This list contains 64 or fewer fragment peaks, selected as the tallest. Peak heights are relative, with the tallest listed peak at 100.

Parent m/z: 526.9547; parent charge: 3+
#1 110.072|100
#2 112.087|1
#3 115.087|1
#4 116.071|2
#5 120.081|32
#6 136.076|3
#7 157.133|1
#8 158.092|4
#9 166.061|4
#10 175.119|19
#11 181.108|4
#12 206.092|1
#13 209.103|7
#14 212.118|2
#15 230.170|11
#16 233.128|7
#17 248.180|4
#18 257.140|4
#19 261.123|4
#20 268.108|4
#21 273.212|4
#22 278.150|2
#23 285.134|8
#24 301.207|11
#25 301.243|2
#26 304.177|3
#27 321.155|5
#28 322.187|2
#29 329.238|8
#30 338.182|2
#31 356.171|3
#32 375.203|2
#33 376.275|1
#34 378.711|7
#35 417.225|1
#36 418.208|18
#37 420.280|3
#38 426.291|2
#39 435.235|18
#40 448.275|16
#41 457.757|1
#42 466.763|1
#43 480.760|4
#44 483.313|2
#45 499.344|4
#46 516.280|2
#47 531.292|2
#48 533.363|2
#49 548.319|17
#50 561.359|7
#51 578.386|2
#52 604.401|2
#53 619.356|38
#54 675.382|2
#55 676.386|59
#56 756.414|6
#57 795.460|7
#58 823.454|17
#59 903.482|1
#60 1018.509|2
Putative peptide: (+229.16)-AFLDFHALPYR - 99%
Theoretical neutral mass: 1577.8557 Da | Mass error: -8.5 ppm | Matched intensity: 90% | Bond coverage: 10 of 10 | Species: Equus caballus | Order not shown by the fragments: none
Ions assigned: 175.119 -> y1, 338.182 -> y2, 435.235 -> y3, 548.319 -> y4, 619.356 -> y5, 756.414 -> y6, 378.711 -> y6^2, 903.482 -> y7, 1018.509 -> y8, 301.207 -> b1, 448.275 -> b2, 561.359 -> b3, 676.386 -> b4, 823.454 -> b5, 480.760 -> b6^2, 516.280 -> b7^2, 158.092 -> y1-NH3, 321.155 -> y2-NH3, 417.225 -> y3-H2O, 418.208 -> y3-NH3, 531.292 -> y4-NH3, 273.212 -> a1, 420.280 -> a2, 533.363 -> a3, 795.460 -> a5, 181.108 -> internal-HA-CO, 209.103 -> internal-HA, 233.128 -> internal-PY-CO, 257.140 -> internal-FH-CO, 261.123 -> internal-PY, 285.134 -> internal-FH, 322.187 -> internal-HAL, 356.171 -> internal-FHA, 110.072 -> imm(H), 112.087 -> imm(R-NH3), 120.081 -> imm(F), 136.076 -> imm(Y), 230.170 -> intact tag

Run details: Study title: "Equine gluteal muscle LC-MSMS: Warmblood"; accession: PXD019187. Organism: Equus caballus. Experimental condition: strain: Warmblood; material: gluteus medius muscle; mixed groups: myofibrillar myopathy and control horses in one TMT10 set; extract: RIPA buffer protein extract, tryptic peptides. The proteins underwent trypsin digestion. Instrument = Q Exactive HF.